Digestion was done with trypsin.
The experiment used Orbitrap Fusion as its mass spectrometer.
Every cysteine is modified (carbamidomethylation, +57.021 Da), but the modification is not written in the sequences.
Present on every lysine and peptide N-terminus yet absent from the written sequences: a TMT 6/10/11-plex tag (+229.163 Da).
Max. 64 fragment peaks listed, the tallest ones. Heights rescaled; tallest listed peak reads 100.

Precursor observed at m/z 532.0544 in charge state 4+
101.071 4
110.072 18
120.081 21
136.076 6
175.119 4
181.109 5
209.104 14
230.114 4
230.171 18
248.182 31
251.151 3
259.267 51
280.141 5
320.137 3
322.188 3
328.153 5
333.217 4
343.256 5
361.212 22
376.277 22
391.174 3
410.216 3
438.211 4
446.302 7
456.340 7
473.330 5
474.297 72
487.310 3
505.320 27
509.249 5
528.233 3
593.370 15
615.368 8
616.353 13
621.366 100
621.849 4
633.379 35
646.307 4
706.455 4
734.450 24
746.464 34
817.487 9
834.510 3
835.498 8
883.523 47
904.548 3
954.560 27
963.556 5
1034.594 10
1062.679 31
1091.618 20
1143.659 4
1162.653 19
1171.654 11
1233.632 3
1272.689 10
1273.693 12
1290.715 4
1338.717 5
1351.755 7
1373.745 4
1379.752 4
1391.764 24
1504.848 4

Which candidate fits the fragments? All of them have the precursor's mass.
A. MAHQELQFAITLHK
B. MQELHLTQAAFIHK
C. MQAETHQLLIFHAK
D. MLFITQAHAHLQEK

Answer: D

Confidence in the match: almost certain, 99%
Explained peaks:
101.071,imm(Q)
110.072,imm(H)
120.081,imm(F)
181.109,internal AH-CO
209.104,internal AH
230.114,internal TQ
230.171,cleaved tag
251.151,internal HL
280.141,internal AHA
322.188,internal AHL
333.217,a1
361.212,b1
376.277,y1
438.211,internal TQAH
446.302,a2
474.297,b2
487.310,y2-H2O
505.320,y2
593.370,a3
615.368,y3-H2O
616.353,y3-NH3
621.366,b3
621.849,b9^2
633.379,y3
706.455,a4
734.450,b4
746.464,y4
817.487,b5-H2O
835.498,b5
883.523,y5
954.560,y6
963.556,b6
1034.594,b7
1091.618,y7
1143.659,a8
1162.653,y8
1171.654,b8
1273.693,y9-NH3
1290.715,y9
1351.755,a10
1373.745,y10-H2O
1379.752,b10
1391.764,y10
1504.848,y11